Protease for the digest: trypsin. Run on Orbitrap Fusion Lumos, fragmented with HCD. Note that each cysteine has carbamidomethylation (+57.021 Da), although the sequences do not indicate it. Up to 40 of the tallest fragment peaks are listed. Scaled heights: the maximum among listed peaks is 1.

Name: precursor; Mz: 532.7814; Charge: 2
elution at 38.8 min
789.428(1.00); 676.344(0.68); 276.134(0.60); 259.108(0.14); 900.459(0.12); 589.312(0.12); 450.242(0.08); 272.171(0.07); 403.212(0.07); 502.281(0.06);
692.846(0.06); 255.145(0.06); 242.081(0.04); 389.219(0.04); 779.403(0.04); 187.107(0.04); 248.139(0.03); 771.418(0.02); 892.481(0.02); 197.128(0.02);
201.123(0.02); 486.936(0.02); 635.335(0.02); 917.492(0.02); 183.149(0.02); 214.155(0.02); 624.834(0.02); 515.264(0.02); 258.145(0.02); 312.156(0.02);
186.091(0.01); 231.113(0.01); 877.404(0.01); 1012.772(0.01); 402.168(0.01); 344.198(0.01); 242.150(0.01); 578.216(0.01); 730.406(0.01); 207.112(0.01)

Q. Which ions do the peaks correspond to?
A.
ion	m/z
y_2	272.171
y_3	403.212
y_4	502.281
y_5	589.312
y_6	676.344
y_7	789.428
y_8	917.492
b_2	276.134
b_3	389.219
y_2-NH3	255.145
y_7-H2O	771.418
y_8-NH3	900.459
y_8-H2O++	450.242
b_2-NH3	259.108
a_2	248.139
SV internal	187.107
IS internal	201.123
QI-CO internal	214.155
QI internal	242.150

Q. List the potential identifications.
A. FQISSVMPR
ID confidence: confident, 99%

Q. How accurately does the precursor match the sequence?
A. Expected m/z 532.7815; deviation -0.2 ppm.

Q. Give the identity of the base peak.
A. m/z 789.428 represents y_7, namely the last 7 residues (ISSVMPR), charge 1+.

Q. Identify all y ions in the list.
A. y2, y3, y4, y5, y6, y7 and y8.

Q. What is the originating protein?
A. UAS domain-containing protein (CTHT_0011650, G0S0Y2, Chaetomium thermophilum), residues 472 to 480.